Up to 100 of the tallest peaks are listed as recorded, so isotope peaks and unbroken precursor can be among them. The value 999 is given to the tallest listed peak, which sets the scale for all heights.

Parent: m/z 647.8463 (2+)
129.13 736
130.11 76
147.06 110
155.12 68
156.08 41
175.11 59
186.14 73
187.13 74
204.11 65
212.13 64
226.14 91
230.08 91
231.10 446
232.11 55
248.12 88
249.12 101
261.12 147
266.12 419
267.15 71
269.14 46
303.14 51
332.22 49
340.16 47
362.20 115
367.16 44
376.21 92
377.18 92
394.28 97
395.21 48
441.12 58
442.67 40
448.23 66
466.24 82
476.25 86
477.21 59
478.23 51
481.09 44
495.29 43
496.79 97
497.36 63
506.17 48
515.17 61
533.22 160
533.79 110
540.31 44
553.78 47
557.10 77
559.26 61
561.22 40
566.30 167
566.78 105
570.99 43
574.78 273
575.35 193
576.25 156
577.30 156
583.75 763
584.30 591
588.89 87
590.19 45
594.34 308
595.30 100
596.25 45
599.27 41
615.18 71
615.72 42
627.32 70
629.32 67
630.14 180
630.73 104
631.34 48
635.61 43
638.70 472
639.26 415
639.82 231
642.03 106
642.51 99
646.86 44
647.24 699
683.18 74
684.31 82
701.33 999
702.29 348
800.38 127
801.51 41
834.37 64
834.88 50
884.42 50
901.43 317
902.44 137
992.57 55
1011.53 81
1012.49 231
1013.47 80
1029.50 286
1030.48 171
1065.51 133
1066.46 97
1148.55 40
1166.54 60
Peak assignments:
147.06 y1
204.11 y2
261.12 y3
362.20 y4
476.25 y5
701.33 y7
800.38 y8
901.43 y9
1029.50 y10
1166.54 y11
583.75 y11 2+
266.12 b2
394.28 b3
495.29 b4
594.34 b5
129.13 y1-H2O
186.14 y2-H2O
187.13 y2-NH3
684.31 y7-NH3
884.42 y9-NH3
1011.53 y10-H2O
1012.49 y10-NH3
248.12 b2-H2O
249.12 b2-NH3
376.21 b3-H2O
577.30 b5-NH3
566.30 a5
574.78 b11 2+ or y11-H2O 2+
638.70 precursor-H2O 2+
595.30 b5 iso1
702.29 y7 iso1
902.44 y9 iso1
1013.47 y10-NH3 iso1
1030.48 y10 iso1
Suggested sequence: KHQTVPQNTGGK (0.99)
Molecular formula: C54H91N19O18 | Theoretical neutral mass: 1293.6789 Da | Error: -0.7 ppm | Explained intensity: 53% | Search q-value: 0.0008 | Source protein: Serotransferrin (TF, P02787) | Precursor neutral mass: 1293.678 Da | Specificity: one end was not made by the enzyme | Residues whose order the peaks leave open: P6-Q7

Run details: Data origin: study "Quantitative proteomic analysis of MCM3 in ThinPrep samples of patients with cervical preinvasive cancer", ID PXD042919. Sample organism: Homo sapiens. Experimental condition: material: cervical cytology cells (ThinPrep liquid-based sample); method: Orbitrap Fusion Lumos, DDA. Protease for the digest: trypsin. Fragment m/z values are accurate only to about 0.5.